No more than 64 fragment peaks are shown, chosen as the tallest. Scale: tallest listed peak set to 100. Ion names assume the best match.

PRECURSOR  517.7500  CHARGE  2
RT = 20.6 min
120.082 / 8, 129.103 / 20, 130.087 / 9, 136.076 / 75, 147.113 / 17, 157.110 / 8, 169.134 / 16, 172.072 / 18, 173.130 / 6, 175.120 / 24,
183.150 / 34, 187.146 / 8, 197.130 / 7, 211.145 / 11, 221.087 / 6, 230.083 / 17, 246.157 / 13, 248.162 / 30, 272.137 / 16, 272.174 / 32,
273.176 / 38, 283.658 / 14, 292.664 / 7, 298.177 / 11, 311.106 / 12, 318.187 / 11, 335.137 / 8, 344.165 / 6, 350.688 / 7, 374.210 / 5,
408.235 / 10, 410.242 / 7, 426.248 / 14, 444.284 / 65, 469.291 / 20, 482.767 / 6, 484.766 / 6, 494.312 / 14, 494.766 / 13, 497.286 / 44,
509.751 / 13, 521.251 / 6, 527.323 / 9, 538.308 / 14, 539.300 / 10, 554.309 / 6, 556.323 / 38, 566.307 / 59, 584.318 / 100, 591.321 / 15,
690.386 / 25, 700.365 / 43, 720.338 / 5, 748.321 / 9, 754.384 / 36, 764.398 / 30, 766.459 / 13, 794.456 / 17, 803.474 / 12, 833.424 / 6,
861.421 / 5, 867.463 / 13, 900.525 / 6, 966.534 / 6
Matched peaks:
Imm-Y 136.076
y1-H2O 157.110
b2 172.072
y1 175.120
y2 246.157
b3 335.137
y6++ 350.688
y6 700.365
Leading candidate: NGYPIEDAR
How sure: good, 95%
Mods: none | Formula: C44H67N13O16 | Matched intensity: 16% | Cleavages seen: 4 of 8 | Protein match: Large ribosomal subunit protein bL27m (MRP7, P12687) | Protein positions: 207-215 | Precursor neutral mass: 1033.485 Da | Stretches of unproven order: N1-G2, P4-D7
Likely interfering peptide: RPATASPLYM[+15.9949]PVTK, 3+, precursor 516.62. Ions: y1 147.113, y2 248.162, b4 426.248, y4 444.284, b5 497.286, b6 584.318, y5 591.321, y6 754.384, b8 794.456, y7 867.463

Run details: organism=Saccharomyces cerevisiae. Sample details: material: mitochondria; genotype: fmp40 deletion; method: Orbitrap Exploris 480, DDA positive mode. Digestion enzyme: trypsin. The experiment used HCD for fragmentation.